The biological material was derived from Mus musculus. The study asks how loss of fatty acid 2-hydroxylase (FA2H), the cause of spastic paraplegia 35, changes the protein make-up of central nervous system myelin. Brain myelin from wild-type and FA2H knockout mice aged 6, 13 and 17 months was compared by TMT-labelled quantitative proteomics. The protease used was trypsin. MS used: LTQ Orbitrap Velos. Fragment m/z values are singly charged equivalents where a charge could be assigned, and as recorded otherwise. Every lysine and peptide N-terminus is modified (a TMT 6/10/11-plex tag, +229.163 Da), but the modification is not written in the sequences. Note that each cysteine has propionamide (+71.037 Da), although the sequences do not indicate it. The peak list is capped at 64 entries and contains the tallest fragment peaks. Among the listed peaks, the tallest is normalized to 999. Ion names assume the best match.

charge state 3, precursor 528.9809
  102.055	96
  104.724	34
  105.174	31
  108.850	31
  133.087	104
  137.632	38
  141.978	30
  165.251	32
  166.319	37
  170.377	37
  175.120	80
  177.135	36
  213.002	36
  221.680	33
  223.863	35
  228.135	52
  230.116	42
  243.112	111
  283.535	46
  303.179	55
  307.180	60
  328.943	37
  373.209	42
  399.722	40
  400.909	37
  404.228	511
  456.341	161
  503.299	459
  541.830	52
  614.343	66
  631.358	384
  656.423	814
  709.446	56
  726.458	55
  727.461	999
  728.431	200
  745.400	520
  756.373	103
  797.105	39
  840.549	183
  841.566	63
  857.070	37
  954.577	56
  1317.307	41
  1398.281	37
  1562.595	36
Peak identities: 102.055 Imm-E, 175.120 y1, 228.135 internal LN, 230.116 internal TQ, 243.112 internal NQ, 303.179 y2, 307.180 y5-H2O(2+), 404.228 y3, 456.341 b2, 503.299 y4, 631.358 y5, 656.423 b4, 709.446 b5-H2O, 727.461 b5, 745.400 y6, 840.549 b6
Proposed sequence: LLAEALNQVTQR (prob. 99%)
Modified residues: only the fixed ones | Theoretical neutral mass: 1583.9198 Da | Precursor mass error: +0.7 ppm | Bond coverage: 9 of 11 | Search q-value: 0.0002 | Source protein: Protein kinase C delta type (Prkcd, P28867) | Protein positions: 286-297 | Organism: Mus musculus | Measured neutral mass: 1583.921 Da | Residues whose order the peaks leave open: L1-L2, A3-E4